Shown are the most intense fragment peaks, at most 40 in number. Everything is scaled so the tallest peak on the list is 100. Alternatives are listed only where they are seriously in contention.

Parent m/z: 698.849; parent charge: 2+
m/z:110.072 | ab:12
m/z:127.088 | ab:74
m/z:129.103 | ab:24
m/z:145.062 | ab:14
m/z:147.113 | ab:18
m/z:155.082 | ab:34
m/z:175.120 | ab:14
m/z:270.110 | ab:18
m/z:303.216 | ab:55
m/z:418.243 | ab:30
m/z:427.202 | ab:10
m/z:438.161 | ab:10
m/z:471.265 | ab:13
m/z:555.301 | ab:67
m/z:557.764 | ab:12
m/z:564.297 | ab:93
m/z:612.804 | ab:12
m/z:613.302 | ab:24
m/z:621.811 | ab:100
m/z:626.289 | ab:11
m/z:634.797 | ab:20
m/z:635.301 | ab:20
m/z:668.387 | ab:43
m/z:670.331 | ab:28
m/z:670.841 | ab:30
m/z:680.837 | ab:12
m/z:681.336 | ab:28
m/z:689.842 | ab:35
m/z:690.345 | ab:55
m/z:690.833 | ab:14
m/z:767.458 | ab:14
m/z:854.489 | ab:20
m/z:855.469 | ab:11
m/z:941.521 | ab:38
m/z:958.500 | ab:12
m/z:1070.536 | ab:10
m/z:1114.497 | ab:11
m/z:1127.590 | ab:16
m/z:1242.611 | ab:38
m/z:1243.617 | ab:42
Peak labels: 147.11: y_1 +K, 303.22: y_2 +R, 418.24: y_3 +D, 555.30: y_4 +H, 668.39: y_5 +I, 767.46: y_6 +V, 854.49: y_7 +S, 941.52: y_8 +S, 471.27: y_8^2+, 1127.59: y_10 +GE, 564.30: y_10^2+, 1242.61: y_11 +N(deam), 621.81: y_11^2+, 670.33: y_12^2+ +P, 155.08: b_2 +GP, 270.11: b_3 +N(deam), 129.10: y_1-18, 612.80: y_11-18^2+, 613.30: y_11-17^2+, 438.16: b_5-18, 127.09: a_2, 689.84: p-18^2+, 110.07: imm(H), 690.35: p-18^2+ isotope, 1243.62: y_11 isotope
Plausible peptides:
1) GPN(deam)GESSVIHDRK: 99%
PTMs: deamidation on N3
Theoretical neutral mass: 1395.6743 Da
Cleavages seen: 11 of 12
Source protein: Periplakin (PPL, O60437)
Species: Homo sapiens
Measured neutral mass: 1395.683 Da
Residues the ladder does not order: G4-E5

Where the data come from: This one is from Homo sapiens. The sample: method: Q Exactive, LC-MS/MS. The proteins underwent trypsin digestion. The technique used to fragment the peptides was HCD.